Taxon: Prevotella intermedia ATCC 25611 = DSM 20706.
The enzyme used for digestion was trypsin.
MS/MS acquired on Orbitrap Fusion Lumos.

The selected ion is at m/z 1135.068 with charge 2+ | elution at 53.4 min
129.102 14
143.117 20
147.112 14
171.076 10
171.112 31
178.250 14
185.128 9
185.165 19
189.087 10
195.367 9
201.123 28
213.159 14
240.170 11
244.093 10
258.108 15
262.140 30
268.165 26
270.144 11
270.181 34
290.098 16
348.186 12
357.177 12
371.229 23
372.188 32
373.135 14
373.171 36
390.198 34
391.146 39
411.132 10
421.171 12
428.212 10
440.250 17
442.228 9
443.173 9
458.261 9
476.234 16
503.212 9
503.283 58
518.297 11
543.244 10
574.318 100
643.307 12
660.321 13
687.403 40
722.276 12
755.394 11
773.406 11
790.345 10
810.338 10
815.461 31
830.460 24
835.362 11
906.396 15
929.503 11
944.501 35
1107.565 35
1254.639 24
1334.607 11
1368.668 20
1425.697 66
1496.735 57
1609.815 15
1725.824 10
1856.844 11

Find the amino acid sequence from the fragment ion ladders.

The uncharged mass of the precursor at m/z 1135.068 (2+) is 2268.121 Da.

Reading from the C-terminal end, the y series starts at water plus a proton (19.018):
y1 147.112: +128.094 = K
y2 262.140: +115.028 = D
y3 390.198: +128.058 = Q
y4 503.283: +113.085 = L/I
y5 574.318: +71.035 = A
y6 687.403: +113.085 = L/I
y7 830.460: +143.057 = E(+14.02)
y8 944.501: +114.041 = N
y9 1107.565: +163.064 = Y
y10 1254.639: +147.074 = F
y11 1368.668: +114.029 = N
y12 1425.697: +57.029 = G
y13 1496.735: +71.038 = A
y14 1609.815: +113.080 = L/I
Remainder from the last y ion to MH+: 659.31 = an unassigned stretch

b series (read from the N-terminus; start 1.007, a proton):
b2 171.112: +170.105 = tentatively A + V, or G + L/I, order unknown
b3 270.181: +99.069 = V
b4 371.229: +101.048 = T
b5 458.261: +87.032 = S
b7 660.321: +202.060 = tentatively A + M, or D + S, order unknown
b8 773.406: +113.085 = L/I

Combined: {170.105}VTS{202.060}LAGNFYNE(+14.02)LALQDK. These steps give only the mass of each gap. Leu and Ile weigh the same, so both are written L.

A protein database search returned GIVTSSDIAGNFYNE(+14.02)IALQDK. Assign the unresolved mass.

170.105: GI, 170.106 by calculation
202.060: SD, 202.059 by calculation
Peptide mass: 2268.127 Da (calculated).

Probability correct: 90%
Annotation:
y5+	574.318
y12+	1425.697
y4+	503.283
y13+	1496.735
y6+	687.403
internal TSSD	391.146
y3-NH3+	373.171
y9+	1107.565
y8+	944.501
y3+	390.198
b3+	270.181
y3-H2O+	372.188
b2+	171.112
y2+	262.140
internal VT	201.123
y10+	1254.639
y7+	830.460
b4+	371.229
a2+	143.117
y11+	1368.668
internal IV-CO	185.165
b5-H2O+	440.250
internal SSD	290.098
internal NE(+14.02)	258.108
y14+	1609.815
internal IV	213.159
y1+	147.112
y1-H2O+	129.102
b7+	660.321
internal YNE(+14.02)	421.171
internal LQD	357.177
b8+	773.406
b8-H2O+	755.394
internal TS	189.087
internal QD	244.093
internal TS-H2O	171.076
internal ALQD	428.212
internal NE(+14.02)IA	442.228
b5+	458.261
internal IA	185.128